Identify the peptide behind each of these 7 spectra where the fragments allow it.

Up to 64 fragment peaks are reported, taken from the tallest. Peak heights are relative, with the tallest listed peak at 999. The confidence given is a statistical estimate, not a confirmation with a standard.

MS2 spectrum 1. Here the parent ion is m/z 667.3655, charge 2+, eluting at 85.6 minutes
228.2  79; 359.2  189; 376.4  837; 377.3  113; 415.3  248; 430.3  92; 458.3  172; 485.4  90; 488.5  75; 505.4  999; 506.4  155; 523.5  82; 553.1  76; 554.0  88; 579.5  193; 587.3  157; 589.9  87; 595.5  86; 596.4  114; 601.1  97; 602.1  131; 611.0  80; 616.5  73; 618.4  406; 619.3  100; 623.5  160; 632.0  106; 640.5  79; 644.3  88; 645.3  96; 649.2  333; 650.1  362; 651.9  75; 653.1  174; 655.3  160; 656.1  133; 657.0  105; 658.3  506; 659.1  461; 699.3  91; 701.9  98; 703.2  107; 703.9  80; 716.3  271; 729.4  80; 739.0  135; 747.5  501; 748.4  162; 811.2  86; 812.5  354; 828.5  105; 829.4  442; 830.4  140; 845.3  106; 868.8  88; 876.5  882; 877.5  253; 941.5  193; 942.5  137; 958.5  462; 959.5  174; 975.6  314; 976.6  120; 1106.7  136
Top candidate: INMVEELEK(tmt) (99%)
Calculated mass: 1332.7162 Da
Organism: Homo sapiens
Order taken from the database: none
Marked peaks: 376.4 y1; 505.4 y2; 618.4 y3; 747.5 y4; 876.5 y5; 975.6 y6; 1106.7 y7; 554.0 y7²⁺; 611.0 y8²⁺; 228.2 b2; 359.2 b3; 458.3 b4; 587.3 b5; 716.3 b6; 829.4 b7; 958.5 b8; 729.4 y4-H2O; 699.3 b6-NH3; 941.5 b8-NH3; 658.3 p-H2O²⁺; 377.3 y1+i; 506.4 y2+i; 619.3 y3+i; 748.4 y4+i; 830.4 b7+i; 877.5 y5+i; 942.5 b8-NH3+i; 959.5 b8+i; 976.6 y6+i

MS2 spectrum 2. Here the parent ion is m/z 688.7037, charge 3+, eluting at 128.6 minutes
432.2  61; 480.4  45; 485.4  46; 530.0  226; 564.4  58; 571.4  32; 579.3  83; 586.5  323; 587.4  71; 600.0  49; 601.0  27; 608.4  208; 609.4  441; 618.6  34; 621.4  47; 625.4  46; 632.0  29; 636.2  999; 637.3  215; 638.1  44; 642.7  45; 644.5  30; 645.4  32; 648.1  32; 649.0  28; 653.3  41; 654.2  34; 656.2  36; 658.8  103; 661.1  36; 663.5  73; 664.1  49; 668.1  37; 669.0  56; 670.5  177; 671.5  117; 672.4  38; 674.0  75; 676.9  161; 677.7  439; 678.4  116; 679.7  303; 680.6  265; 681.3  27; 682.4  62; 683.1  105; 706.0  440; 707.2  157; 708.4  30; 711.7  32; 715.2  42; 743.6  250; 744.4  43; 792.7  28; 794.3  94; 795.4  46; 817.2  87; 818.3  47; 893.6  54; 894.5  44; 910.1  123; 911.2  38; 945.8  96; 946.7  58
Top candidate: (tmt)-EFNPELVLVSAGFDAAR (99%)
Calculated mass: 2063.0890 Da
Organism: Homo sapiens
Order taken from the database: E1-L8, D14-A15
Marked peaks: 432.2 y4; 579.3 y5; 636.2 y6; 794.3 y8; 586.5 b8²⁺; 679.7 b10²⁺; 743.6 b12²⁺; 817.2 b13²⁺; 910.1 b15²⁺; 945.8 b16²⁺; 670.5 b10-H2O²⁺; 706.0 b11-H2O²⁺; 637.3 y6+i; 795.4 y8+i

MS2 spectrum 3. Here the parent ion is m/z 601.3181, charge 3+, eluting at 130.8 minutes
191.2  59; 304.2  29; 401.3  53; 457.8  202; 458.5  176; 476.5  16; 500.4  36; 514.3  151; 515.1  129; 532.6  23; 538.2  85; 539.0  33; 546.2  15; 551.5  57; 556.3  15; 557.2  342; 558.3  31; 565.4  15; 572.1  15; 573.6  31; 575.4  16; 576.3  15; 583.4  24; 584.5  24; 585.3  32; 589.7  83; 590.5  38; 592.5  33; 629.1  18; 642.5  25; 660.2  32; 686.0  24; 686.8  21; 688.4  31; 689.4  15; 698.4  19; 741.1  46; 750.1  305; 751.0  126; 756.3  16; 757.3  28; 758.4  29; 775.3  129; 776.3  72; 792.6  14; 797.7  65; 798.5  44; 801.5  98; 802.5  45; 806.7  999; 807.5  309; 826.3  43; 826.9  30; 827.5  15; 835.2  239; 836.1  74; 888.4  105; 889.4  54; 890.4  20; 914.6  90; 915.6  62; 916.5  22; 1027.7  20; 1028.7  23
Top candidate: (tmt)-SLEELILDNNQLGD (90%)
Calculated mass: 1800.9308 Da
Organism: Homo sapiens
Order taken from the database: S1-E4
Marked peaks: 191.2 y2; 304.2 y3; 546.2 y5; 660.2 y6; 775.3 y7; 888.4 y8; 688.4 b4; 801.5 b5; 914.6 b6; 457.8 b6²⁺; 1027.7 b7; 514.3 b7²⁺; 686.0 b10²⁺; 750.1 b11²⁺; 806.7 b12²⁺; 835.2 b13²⁺; 757.3 y7-H2O; 689.4 b4+i; 776.3 y7+i; 802.5 b5+i; 889.4 y8+i; 915.6 b6+i

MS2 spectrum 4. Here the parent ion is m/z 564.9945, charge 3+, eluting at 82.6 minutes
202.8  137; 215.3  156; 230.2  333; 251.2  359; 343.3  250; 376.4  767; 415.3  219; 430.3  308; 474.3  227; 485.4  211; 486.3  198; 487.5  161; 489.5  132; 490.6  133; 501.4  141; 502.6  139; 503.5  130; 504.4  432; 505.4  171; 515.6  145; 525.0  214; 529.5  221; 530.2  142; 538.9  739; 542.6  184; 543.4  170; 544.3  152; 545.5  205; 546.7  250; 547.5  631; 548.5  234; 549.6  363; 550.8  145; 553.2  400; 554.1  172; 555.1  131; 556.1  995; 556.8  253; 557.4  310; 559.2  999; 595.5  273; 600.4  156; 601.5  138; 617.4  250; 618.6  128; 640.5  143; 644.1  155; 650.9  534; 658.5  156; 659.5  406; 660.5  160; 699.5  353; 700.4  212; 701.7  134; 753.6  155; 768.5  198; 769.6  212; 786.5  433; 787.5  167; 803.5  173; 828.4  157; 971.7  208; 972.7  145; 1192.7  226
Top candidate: (tmt)-RN(deam)EFLGELQK(tmt) (75%); else (tmt)-R(cit)NEFLGELQK(tmt) (10%)
The fragments leave the site open.
Marked peaks (first sequence): 376.4 y1; 504.4 y2; 617.4 y3; 803.5 y5; 1192.7 y8; 501.4 b2; 251.2 b2²⁺; 474.3 b6²⁺; 538.9 b7²⁺; 595.5 b8²⁺; 659.5 b9²⁺; 600.4 y3-NH3; 559.2 p-H2O³⁺; 505.4 y2+i; 618.6 y3+i

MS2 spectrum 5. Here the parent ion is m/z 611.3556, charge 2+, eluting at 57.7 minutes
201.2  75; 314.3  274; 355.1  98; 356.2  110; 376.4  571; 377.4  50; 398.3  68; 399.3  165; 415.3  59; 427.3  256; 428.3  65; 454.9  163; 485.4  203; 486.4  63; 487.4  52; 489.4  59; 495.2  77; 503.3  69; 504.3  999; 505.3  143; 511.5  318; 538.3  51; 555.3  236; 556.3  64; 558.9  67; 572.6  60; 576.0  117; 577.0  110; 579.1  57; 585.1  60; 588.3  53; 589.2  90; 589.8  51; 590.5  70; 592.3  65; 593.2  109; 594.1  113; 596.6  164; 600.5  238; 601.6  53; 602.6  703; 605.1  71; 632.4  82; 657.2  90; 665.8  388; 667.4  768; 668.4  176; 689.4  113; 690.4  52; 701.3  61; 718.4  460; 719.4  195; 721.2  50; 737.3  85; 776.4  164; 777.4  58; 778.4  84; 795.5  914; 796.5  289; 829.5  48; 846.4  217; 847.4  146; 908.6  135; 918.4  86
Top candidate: AELIQYQK(tmt) (99%)
Calculated mass: 1220.6968 Da
Organism: Homo sapiens
Order taken from the database: none
Marked peaks: 376.4 y1; 504.3 y2; 667.4 y3; 795.5 y4; 398.3 y4²⁺; 908.6 y5; 454.9 y5²⁺; 511.5 y6²⁺; 576.0 y7²⁺; 201.2 b2; 314.3 b3; 427.3 b4; 555.3 b5; 718.4 b6; 846.4 b7; 778.4 y4-NH3; 538.3 b5-NH3; 701.3 b6-NH3; 829.5 b7-NH3; 399.3 a4; 602.6 p-H2O²⁺; 377.4 y1+i; 428.3 b4+i; 505.3 y2+i; 556.3 b5+i; 668.4 y3+i; 719.4 b6+i; 796.5 y4+i; 847.4 b7+i

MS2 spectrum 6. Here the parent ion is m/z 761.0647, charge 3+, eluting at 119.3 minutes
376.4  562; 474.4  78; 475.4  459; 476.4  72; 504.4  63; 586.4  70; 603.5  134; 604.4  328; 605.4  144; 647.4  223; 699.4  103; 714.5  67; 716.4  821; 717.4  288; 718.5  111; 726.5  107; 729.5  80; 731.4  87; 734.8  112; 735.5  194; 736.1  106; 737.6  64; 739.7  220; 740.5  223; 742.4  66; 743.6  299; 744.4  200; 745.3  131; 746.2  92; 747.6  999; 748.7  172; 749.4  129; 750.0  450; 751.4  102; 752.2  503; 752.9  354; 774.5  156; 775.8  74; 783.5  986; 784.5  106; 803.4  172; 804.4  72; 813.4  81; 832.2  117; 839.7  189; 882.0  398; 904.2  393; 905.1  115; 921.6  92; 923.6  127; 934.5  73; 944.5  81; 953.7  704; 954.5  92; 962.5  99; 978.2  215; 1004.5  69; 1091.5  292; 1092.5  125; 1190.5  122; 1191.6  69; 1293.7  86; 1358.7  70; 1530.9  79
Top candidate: NVIFEISPTEEVGDFEVK(tmt) (99%)
Calculated mass: 2280.1728 Da
Organism: Homo sapiens
Order taken from the database: N1-I3, P8-V12, G13-D14
Marked peaks: 376.4 y1; 475.4 y2; 604.4 y3; 751.4 y4; 923.6 y6; 739.7 y11²⁺; 783.5 y12²⁺; 978.2 y15²⁺; 474.4 b4; 603.5 b5; 716.4 b6; 803.4 b7; 1358.7 b12; 1530.9 b14; 839.7 b15²⁺; 953.7 b17²⁺; 586.4 y3-H2O; 1004.5 y7-H2O; 774.5 y12-H2O²⁺; 944.5 b17-H2O²⁺; 699.4 b13-H2O²⁺ or b6-NH3; 904.2 b16²⁺ or y14²⁺; 476.4 y2+i; 605.4 y3+i; 717.4 b6+i; 804.4 b7+i

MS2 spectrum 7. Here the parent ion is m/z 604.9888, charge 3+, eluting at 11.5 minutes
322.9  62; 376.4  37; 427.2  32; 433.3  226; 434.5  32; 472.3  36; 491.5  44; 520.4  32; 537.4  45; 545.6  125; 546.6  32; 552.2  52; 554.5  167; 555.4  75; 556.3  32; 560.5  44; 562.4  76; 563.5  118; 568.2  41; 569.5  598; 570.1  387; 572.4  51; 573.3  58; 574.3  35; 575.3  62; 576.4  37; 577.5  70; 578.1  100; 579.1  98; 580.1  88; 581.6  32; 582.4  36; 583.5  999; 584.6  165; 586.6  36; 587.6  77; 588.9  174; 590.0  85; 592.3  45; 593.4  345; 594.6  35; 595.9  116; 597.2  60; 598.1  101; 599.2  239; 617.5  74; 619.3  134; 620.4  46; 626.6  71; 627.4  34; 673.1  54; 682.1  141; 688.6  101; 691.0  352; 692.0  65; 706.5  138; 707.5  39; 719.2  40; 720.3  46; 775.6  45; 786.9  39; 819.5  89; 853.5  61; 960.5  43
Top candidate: K(tmt)TTQSGQM(ox)SGEGK(tmt) (95%)
Calculated mass: 1811.9453 Da
Organism: Homo sapiens
Order taken from the database: K1-T3
Marked peaks: 376.4 y1; 433.3 y2; 562.4 y3; 619.3 y4; 706.5 y5; 853.5 y6; 491.5 y7²⁺; 563.5 y9²⁺; 560.5 b3; 688.6 b4; 775.6 b5; 960.5 b7; 598.1 b9²⁺; 691.0 b11²⁺; 588.9 b9-H2O²⁺; 682.1 b11-H2O²⁺; 554.5 b8²⁺ or y9-H2O²⁺; 599.2 p-H2O³⁺; 434.5 y2+i; 620.4 y4+i; 707.5 y5+i

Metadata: Taxonomy: Homo sapiens. Sample conditions: material: GFP-trap pulldown from cultured cells; treatment: GFP-trap pull-down; method: TMT 10plex, high-pH fractionated, SPS-MS3, Proteome Discoverer result file. The digestion used trypsin. Fragmentation mode: CID. MS2 resolution: low (0.5 m/z tolerance).